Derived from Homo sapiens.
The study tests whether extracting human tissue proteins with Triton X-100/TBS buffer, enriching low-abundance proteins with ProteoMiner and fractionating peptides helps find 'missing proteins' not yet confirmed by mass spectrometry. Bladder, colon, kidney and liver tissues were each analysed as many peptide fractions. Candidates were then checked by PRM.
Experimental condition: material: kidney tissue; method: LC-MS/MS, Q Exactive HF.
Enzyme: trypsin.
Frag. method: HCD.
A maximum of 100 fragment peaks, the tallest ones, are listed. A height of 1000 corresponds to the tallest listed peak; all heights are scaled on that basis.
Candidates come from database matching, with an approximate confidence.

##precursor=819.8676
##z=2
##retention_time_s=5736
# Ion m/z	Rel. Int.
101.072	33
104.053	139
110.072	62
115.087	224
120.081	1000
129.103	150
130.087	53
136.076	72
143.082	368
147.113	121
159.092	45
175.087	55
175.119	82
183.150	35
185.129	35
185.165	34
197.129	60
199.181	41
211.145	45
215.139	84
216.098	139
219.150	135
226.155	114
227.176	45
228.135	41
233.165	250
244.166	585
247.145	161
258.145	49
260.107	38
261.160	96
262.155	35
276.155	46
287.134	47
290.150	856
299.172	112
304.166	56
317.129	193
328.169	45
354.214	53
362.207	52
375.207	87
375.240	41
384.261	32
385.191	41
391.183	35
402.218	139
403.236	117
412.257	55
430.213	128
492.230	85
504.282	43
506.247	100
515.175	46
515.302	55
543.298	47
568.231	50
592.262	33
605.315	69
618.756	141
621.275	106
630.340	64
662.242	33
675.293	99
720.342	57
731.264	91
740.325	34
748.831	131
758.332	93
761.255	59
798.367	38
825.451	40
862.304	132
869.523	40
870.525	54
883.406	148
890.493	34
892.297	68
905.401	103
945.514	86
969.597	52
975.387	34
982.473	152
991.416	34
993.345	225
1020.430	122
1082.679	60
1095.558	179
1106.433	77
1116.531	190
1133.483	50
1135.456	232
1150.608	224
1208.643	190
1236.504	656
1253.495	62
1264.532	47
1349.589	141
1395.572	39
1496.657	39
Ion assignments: y(1)+ +K at 147.11, y(2)+ +P at 244.17, y(3)+ +M at 375.21, y(4)+ +M at 506.25, y(5)+ +D at 621.28, y(6)+ +H at 758.33, y(7)+ +F at 905.40, y(8)+ +D at 1020.43, y(9)+ +D at 1135.46, y(9)++ at 568.23, y(10)+ +T at 1236.50, y(10)++ at 618.76, y(11)+ +I at 1349.59, y(11)++ at 675.29, y(12)+ +F at 1496.66, y(12)++ at 748.83, b(1)+ +(+43.01)-V at 143.08, b(2)+ +F at 290.15, b(3)+ +I at 403.24, b(4)+ +T at 504.28, b(9)+ at 1133.48, b(10)+ +M at 1264.53, b(11)+ +M at 1395.57, y(1)-H2O+ at 129.10, y(1)-NH3+ at 130.09, y(2)-H2O+ at 226.16, y(6)-H2O+ at 740.33, a(1)+ at 115.09, a(2)+ at 262.16, a(3)+ at 375.24, int. IT-H2O at 197.13, int. IT at 215.14, int. FI-CO at 233.17, int. FI at 261.16, int. FIT at 362.21, int. HDMM at 515.18, imm(M) at 104.05, imm(H) at 110.07, imm(F) at 120.08
Assignment: (+43.01)-VFITDDFHDMMPK 99%
PTMs: carbamylation on the N-terminus
Theoretical neutral mass: 1637.7218 Da
Share of listed intensity explained: 59%
Organism: Homo sapiens
Apparently also in the isolation window: GAMGIILVYDITDEK [z=2] - b(3)+ at 260.11, y(2)+ at 276.16, b(4)+ at 317.13, y(3)+ at 391.18, b(5)+ at 430.21, y(4)+ at 492.23, b(6)+ at 543.30, y(5)+ at 605.32, y(6)+ at 720.34, y(7)+ at 883.41, y(8)+ at 982.47, y(9)+ at 1095.56, y(10)+ at 1208.64